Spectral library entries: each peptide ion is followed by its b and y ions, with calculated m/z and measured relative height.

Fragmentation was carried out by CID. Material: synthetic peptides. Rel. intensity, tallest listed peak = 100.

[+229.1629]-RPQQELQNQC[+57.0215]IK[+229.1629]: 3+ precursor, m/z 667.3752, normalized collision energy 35
242.166 2 b2(2+)
306.195 4 b3(2+)
325.199 2 y3(2+)
370.224 14 b4(2+)
376.276 84 y1
386.271 27 b1
389.228 2 y4(2+)
434.746 55 b5(2+)
446.250 3 y5(2+)
483.324 7 b2
489.360 70 y2
491.288 34 b6(2+)
510.279 2 y6(2+)
555.317 62 b7(2+)
611.383 9 b3
612.338 87 b8(2+)
631.342 9 y8(2+)
649.390 100 y3
676.368 45 b9(2+)
695.372 1 y9(2+)
739.441 9 b4
756.383 56 b10(2+)
759.401 10 y10(2+)
777.449 36 y4
807.927 21 y11(2+)
812.925 28 b11(2+)
868.484 21 b5
891.492 45 y5
981.568 22 b6
1019.551 12 y6
1109.626 20 b7
1132.635 10 y7
1223.669 9 b8
1261.677 2 y8
1351.728 3 b9

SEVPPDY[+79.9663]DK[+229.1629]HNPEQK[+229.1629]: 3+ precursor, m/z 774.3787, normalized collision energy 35
376.276 2 y1
491.269 1 y6(2+)
504.334 2 y2
669.898 100 y7(2+)
727.412 2 y8(2+)
730.430 17 y4
739.332 9 b10(2+)
796.353 4 b11(2+)
844.473 2 y5
848.927 3 y9(2+)
906.440 1 y10(2+)
909.401 1 b13(2+)
954.966 6 y11(2+)
973.430 1 b14(2+)
983.339 1 b8
1003.493 5 y12(2+)

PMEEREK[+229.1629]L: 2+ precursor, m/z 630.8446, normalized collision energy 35
229.101 4 b2
322.147 2 b5(2+)
358.143 6 b3
386.668 3 b6(2+)
387.755 51 y4(2+)
452.277 100 y5(2+)
487.186 14 b4
489.360 16 y2
516.798 23 y6(2+)
565.297 31 b7(2+)
582.318 23 y7(2+)
618.402 25 y3
643.287 8 b5
772.329 10 b6
774.503 5 y4
903.546 5 y5
1032.589 8 y6

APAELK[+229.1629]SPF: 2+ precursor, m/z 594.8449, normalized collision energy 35
169.097 2 b2
240.134 9 b3
263.139 81 y2
350.171 42 y3
354.218 3 y4(2+)
369.177 21 b4
410.760 11 y5(2+)
420.263 31 b6(2+)
463.779 78 b7(2+)
475.281 12 y6(2+)
482.261 39 b5
510.800 13 y7(2+)
512.305 77 b8(2+)
559.326 70 y8(2+)
707.429 70 y4
820.513 39 y5
839.519 80 b6
926.551 100 b7
949.556 27 y6
1020.593 17 y7
1023.604 2 b8

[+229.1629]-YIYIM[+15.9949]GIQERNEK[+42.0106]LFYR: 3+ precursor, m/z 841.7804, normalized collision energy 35
338.182 10 y2
384.724 1 y5(2+)
393.234 40 b1
449.245 2 y6(2+)
485.251 23 y3
506.318 40 b2
584.317 100 y8(2+)
598.335 16 y4
648.838 11 y9(2+)
669.381 38 b3
712.868 3 y10(2+)
756.908 20 b10(2+)
768.440 80 y5
769.410 39 y11(2+)
782.465 69 b4
813.929 13 b11(2+)
871.438 11 y13(2+)
878.451 66 b12(2+)
897.483 19 y6
927.980 16 y14(2+)
929.500 17 b5
963.503 46 b13(2+)
986.522 20 b6
1009.512 45 y15(2+)
1011.526 41 y7
1020.045 62 b14(2+)
1066.054 63 y16(2+)
1093.579 52 b15(2+)
1099.606 12 b7
1167.627 10 y8
1175.111 39 b16(2+)
1227.665 5 b8
1356.707 12 b9
1755.894 1 b12

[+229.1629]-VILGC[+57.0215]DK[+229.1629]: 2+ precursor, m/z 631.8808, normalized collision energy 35
329.239 52 b1
376.276 100 y1
442.323 49 b2
491.303 9 y2
555.407 45 b3
612.428 14 b4
651.333 12 y3
708.355 53 y4
772.459 6 b5
821.439 48 y5
887.486 77 b6
934.523 53 y6

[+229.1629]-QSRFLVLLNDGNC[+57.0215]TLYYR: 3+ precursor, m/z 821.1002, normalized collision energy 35
301.185 4 b3(2+)
338.182 3 y2
358.229 4 b1
374.719 2 b4(2+)
431.261 5 b5(2+)
445.261 2 b2
480.795 13 b6(2+)
501.246 9 y3
523.740 6 y8(2+)
537.337 31 b7(2+)
593.879 23 b8(2+)
601.362 3 b3
614.330 6 y4
638.275 2 y10(2+)
650.901 13 b9(2+)
694.817 5 y11(2+)
708.414 100 b10(2+)
715.377 10 y5
736.925 7 b11(2+)
748.430 6 b4
751.359 4 y12(2+)
793.946 25 b12(2+)
800.893 30 y13(2+)
857.435 4 y14(2+)
861.514 6 b5
873.962 7 b13(2+)
875.408 9 y6
924.485 9 b14(2+)
930.969 5 y15(2+)
960.583 12 b6
981.027 15 b15(2+)
989.451 4 y7
1009.020 2 y16(2+)
1046.472 48 y8
1052.536 6 y17(2+)
1062.559 11 b16(2+)
1073.667 9 b7
1144.091 11 b17(2+)
1161.499 11 y9
1186.751 5 b8
1275.542 11 y10
1300.794 2 b9
1388.626 6 y11
1501.710 3 y12

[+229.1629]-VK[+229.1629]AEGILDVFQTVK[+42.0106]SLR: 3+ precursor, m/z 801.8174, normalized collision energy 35
329.239 1 b1
343.752 3 b2(2+)
375.235 4 y3
443.792 7 b4(2+)
472.302 15 b5(2+)
528.845 21 b6(2+)
545.341 10 y4
585.387 21 b7(2+)
642.900 100 b8(2+)
644.409 14 y5
686.497 2 b2
692.434 34 b9(2+)
730.927 1 y12(2+)
745.457 17 y6
757.534 2 b3
765.968 20 b10(2+)
829.998 15 b11(2+)
859.478 2 y15(2+)
873.515 19 y7
880.522 7 b12(2+)
886.576 2 b4
943.598 2 b5
1015.109 10 b14(2+)
1020.584 27 y8
1038.107 3 y16(2+)
1056.682 4 b6
1058.625 2 b15(2+)
1115.167 2 b16(2+)
1119.652 16 y9
1169.766 4 b7
1234.679 8 y10
1284.793 1 b8
1347.763 10 y11
1383.861 3 b9
1517.869 2 y13

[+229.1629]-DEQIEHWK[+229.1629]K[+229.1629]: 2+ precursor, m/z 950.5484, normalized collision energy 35
345.197 37 b1
376.276 20 y1
491.246 2 b6(2+)
528.840 2 y4(2+)
584.285 2 b7(2+)
593.361 1 y5(2+)
602.298 1 b3
649.903 2 y6(2+)
713.932 21 y7(2+)
715.382 82 b4
733.534 43 y2
762.914 12 b8(2+)
778.453 50 y8(2+)
844.425 6 b5
919.613 100 y3
981.484 6 b6
1056.672 51 y4
1167.563 4 b7
1185.714 47 y5
1298.798 12 y6
1426.857 6 y7
1524.821 6 b8
1555.900 34 y8

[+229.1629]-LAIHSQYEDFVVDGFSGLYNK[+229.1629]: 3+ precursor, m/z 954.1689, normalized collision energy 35
343.254 2 b1
376.276 18 y1
414.291 3 b2
440.266 4 b6(2+)
455.763 1 y6(2+)
490.319 27 y2
521.798 5 b7(2+)
527.375 8 b3
529.298 2 y7(2+)
586.319 18 b8(2+)
615.322 2 y9(2+)
643.833 41 b9(2+)
653.382 58 y3
664.434 25 b4
714.390 1 y11(2+)
717.367 75 b10(2+)
751.466 5 b5
766.466 100 y4
787.924 2 y12(2+)
816.435 56 b12(2+)
823.488 64 y5
845.438 5 y13(2+)
873.949 53 b13(2+)
879.525 8 b6
902.459 62 b14(2+)
909.959 16 y14(2+)
910.520 75 y6
975.994 36 b15(2+)
991.491 2 y15(2+)
1019.510 58 b16(2+)
1042.588 4 b7
1048.020 31 b17(2+)
1057.588 15 y7
1099.036 3 y17(2+)
1104.562 69 b18(2+)
1114.609 41 y8
1167.566 1 y18(2+)
1171.631 7 b8
1186.094 53 b19(2+)
1229.636 42 y9
1243.115 29 b20(2+)
1259.626 1 y20(2+)
1286.658 7 b9
1328.705 56 y10
1427.773 5 y11
1433.726 5 b10
1532.795 16 b11
1574.842 2 y12
1631.863 3 b12
1746.890 2 b13

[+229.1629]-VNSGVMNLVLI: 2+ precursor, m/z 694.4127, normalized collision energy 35
245.186 31 y2
571.381 38 y5
587.335 8 b4
817.444 15 b6
931.487 8 b7
1044.571 31 b8
1143.639 100 b9

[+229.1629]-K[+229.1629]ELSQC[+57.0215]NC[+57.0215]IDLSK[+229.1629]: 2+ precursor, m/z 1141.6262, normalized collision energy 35
376.276 16 y1
463.308 22 y2
576.392 88 y3
587.428 25 b1
659.863 9 b7(2+)
691.419 20 y4
716.471 32 b2
739.878 5 b8(2+)
796.420 3 b9(2+)
804.503 9 y5
829.555 23 b3
853.934 52 b10(2+)
910.476 6 b11(2+)
916.587 13 b4
953.992 7 b12(2+)
964.534 11 y6
1044.645 25 b5
1078.576 16 y7
1204.676 6 b6
1238.607 16 y8
1318.719 16 b7
1366.666 10 y9
1453.698 27 y10
1478.750 11 b8
1566.782 19 y11
1591.834 16 b9
1695.824 16 y12
1706.861 100 b10
1819.945 15 b11
1906.977 9 b12